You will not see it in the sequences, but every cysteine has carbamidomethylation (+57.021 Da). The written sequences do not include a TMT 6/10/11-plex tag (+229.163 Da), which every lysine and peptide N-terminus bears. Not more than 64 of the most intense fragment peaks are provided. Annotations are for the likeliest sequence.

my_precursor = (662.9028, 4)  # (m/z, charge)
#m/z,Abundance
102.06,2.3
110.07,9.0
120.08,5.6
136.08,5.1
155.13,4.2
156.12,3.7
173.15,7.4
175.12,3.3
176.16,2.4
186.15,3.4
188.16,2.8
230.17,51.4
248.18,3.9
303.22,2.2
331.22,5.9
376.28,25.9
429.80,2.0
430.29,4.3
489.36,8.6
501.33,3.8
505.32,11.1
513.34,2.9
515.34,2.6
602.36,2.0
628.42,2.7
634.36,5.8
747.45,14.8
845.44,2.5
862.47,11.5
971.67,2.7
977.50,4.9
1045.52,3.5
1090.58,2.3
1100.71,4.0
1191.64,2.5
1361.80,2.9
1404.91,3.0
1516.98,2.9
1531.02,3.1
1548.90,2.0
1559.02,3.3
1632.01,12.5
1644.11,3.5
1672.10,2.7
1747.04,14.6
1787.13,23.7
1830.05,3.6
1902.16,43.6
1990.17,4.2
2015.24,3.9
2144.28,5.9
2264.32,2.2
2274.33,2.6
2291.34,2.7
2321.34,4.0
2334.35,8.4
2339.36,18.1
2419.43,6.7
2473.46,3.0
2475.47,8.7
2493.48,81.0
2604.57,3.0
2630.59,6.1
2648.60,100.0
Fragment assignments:
102.06 → immonium E
230.17 → whole tag
303.22 → a1
331.22 → b1
376.28 → y1
429.80 → b4++
430.29 → b2
501.33 → b3
505.32 → y2
634.36 → y3
747.45 → y4
845.44 → y5-NH3
862.47 → y5
971.67 → b5
977.50 → y6
1090.58 → y7
1100.71 → b6
1191.64 → y8
1531.02 → a8
1548.90 → y9
1559.02 → b8
1644.11 → a9
1672.10 → b9
1787.13 → b10
1902.16 → b11
2015.24 → b12
2144.28 → b13
2648.60 → precursor
Putative peptide: TVAKLEKTIDDLEEK
Match confidence: very high, 99%
Not ruled out: none close
Modified residues: only the fixed ones | Precursor mass error: +0.1 ppm | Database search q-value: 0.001 | Taxon: Homo sapiens | Precursor neutral mass: 2647.582 Da

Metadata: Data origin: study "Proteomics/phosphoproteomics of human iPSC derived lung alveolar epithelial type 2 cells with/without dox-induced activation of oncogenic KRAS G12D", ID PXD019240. The sample was prepared from Homo sapiens. Digestion: trypsin. Spectrometer: Q Exactive HF-X. Note that fragments of known charge are reported as if singly charged.